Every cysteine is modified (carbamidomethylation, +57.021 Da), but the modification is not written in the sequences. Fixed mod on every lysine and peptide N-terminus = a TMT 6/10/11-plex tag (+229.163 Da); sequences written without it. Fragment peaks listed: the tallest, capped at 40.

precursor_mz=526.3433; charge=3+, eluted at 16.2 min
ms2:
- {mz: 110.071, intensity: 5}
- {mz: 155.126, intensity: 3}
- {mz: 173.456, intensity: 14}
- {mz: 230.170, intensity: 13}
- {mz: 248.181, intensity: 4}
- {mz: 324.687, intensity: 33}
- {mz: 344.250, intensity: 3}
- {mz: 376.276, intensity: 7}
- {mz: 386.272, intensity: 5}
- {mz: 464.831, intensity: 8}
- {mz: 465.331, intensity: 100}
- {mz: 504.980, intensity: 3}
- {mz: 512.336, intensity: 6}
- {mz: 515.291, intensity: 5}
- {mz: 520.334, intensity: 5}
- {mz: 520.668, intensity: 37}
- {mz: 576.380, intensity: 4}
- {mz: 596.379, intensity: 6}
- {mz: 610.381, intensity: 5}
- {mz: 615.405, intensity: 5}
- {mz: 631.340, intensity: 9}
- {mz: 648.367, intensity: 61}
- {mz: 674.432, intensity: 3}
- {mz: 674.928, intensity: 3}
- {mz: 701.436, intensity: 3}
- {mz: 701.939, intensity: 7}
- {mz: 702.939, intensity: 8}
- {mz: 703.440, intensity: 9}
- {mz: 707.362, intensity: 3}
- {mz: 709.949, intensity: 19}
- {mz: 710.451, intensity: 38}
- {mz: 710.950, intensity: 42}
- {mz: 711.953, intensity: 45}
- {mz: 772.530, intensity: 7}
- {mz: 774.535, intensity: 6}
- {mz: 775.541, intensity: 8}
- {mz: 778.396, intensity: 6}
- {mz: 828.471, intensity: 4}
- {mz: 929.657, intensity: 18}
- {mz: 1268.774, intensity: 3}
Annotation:
| m/z | ion |
|---|---|
| 230.170 | intact tag |
| 324.687 | b3++ |
| 376.276 | y1+ |
| 386.272 | b1+ |
| 465.331 | y4++ |
| 520.334 | parent-H2O+++ |
| 520.668 | parent-NH3+++ |
| 596.379 | y6++ |
| 631.340 | b3-NH3+ |
| 648.367 | b3+ |
| 929.657 | y4+ |
Assignment: RFDPVKK (probable, 85%) or anything else (outside chance, 15%)
PTMs: only the fixed ones
Calculated monoisotopic mass: 1576.0069 Da
Backbone bonds with an ion: 3 of 6
Protein match: Kelch-like protein 10 (KLHL10, Q6JEL2)
Position in protein: 358-364
Neutral mass: 1576.008 Da

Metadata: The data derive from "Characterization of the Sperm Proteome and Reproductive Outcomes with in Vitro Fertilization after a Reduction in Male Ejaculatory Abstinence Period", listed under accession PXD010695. Source species: Homo sapiens. Conditions of this sample: material: sperm from semen; clinical group: normal. The protease here was trypsin. For these measurements the instrument was Orbitrap Fusion and fragmentation was done by HCD.